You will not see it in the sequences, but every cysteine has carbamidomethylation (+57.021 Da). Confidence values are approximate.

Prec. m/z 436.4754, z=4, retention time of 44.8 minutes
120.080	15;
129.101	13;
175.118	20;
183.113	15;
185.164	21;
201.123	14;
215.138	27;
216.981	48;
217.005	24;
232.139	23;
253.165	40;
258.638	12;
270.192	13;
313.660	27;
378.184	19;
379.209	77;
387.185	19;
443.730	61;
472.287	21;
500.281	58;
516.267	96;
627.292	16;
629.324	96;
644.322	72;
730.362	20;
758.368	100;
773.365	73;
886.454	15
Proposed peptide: IRTEEEVLEQHFGR (99%)
Molecular formula: C75H119N23O25
Calculated monoisotopic mass: 1741.8747 Da
Protein match: Isoprenylcysteine carboxylmethyltransferase family protein (IGS65_006675, A0AAX1K0X8)
Taxon: Streptococcus mutans
Precursor neutral mass: 1741.872 Da
Fragment assignments:
120.080	15 [immonium F];
129.101	13 [?];
175.118	20 [y1];
183.113	15 [?];
185.164	21 [?];
201.123	14 [?];
215.138	27 [?];
216.981	48 [?];
217.005	24 [?];
232.139	23 [y2];
253.165	40 [b2-NH3];
258.638	12 [y4 2+];
270.192	13 [b2];
313.660	27 [?];
378.184	19 [y6-H2O 2+];
379.209	77 [y3];
387.185	19 [y6 2+];
443.730	61 [y7 2+];
472.287	21 [a4];
500.281	58 [b4];
516.267	96 [y4];
627.292	16 [y5-NH3];
629.324	96 [b5];
644.322	72 [y5];
730.362	20 [?];
758.368	100 [b6];
773.365	73 [y6];
886.454	15 [y7]

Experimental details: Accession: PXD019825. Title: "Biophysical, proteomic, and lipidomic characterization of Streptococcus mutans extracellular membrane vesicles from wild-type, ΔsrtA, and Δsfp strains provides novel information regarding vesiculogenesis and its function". Derived from Streptococcus mutans serotype C. Digestion of the proteins employed trypsin. MS instrument: Q Exactive HF.